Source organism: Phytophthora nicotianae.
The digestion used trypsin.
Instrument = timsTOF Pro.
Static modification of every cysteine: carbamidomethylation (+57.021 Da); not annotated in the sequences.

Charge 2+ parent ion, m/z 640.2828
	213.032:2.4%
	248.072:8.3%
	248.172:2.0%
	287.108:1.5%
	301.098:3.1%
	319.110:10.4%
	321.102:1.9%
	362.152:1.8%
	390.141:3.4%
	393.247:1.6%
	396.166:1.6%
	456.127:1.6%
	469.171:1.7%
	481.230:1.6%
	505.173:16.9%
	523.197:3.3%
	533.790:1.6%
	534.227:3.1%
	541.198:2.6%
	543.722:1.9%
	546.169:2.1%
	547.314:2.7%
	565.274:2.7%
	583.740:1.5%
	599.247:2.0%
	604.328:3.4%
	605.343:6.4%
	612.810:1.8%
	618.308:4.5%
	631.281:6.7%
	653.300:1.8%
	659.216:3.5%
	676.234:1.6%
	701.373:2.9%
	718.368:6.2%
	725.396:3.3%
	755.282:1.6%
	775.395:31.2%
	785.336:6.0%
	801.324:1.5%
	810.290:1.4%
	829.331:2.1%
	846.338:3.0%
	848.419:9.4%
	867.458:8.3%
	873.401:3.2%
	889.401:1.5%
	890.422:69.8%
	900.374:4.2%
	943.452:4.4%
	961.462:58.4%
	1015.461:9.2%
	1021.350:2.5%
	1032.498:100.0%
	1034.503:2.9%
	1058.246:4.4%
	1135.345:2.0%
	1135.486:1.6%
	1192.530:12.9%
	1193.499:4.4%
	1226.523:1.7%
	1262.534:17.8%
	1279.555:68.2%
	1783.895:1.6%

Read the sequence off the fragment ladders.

Precursor: m/z 640.2828; charge: 2+; neutral mass: 1278.551 Da.

y ladder as read from the C-terminus, with water plus a proton (19.018) as the base:
y? 547.314: +528.296 = residues left unassigned
y? 604.328: +57.014 = G
y? 718.368: +114.040 = N
y? 775.395: +57.027 = G
y? 890.422: +115.027 = D
y? 961.462: +71.040 = A
y? 1032.498: +71.036 = A
y? 1192.530: +160.032 = C(+57.02)
Gap from the last y ion to MH+: 87.03 = S

b ladder from the N-terminus, baseline proton = 1.007:
b2 248.072: +247.065 = a gap that could be C(+57.02) + S
b3 319.110: +71.038 = A
b4 390.141: +71.031 = A
b5 505.173: +115.032 = D
b7 676.234: +171.061 = a gap that could be G + N
b9 846.338: +170.104 = a gap that could be A + V, or G + L/I
From the last b ion up to MH+ less water: 415.21 = residues left unassigned

Joining the ladders at b 846.338 and y 547.314: 113.09 = L/I

The steps fix SCAADGNGL[415.21], where a mass stands for residues that they leave open. Mass does not tell L from I, so L stands for either.

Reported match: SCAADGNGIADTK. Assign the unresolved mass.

415.21: ADTK, 415.207 by calculation
Whole peptide: calculated 1278.551 Da, measured 1278.551.

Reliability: near certain
Matched peaks:
b2	248.072
b3-H2O	301.098
b3	319.110
a4	362.152
b4	390.141
y10²⁺	481.230
b5	505.173
y5	547.314
y6	604.328
prec-H2O²⁺	631.281
b7-NH3	659.216
b7	676.234
y7	718.368
y8	775.395
b9-NH3	829.331
b9	846.338
y9-NH3	873.401
y9	890.422
y10-H2O	943.452
y10	961.462
y11-NH3	1015.461
y11	1032.498
y12	1192.530
prec	1279.555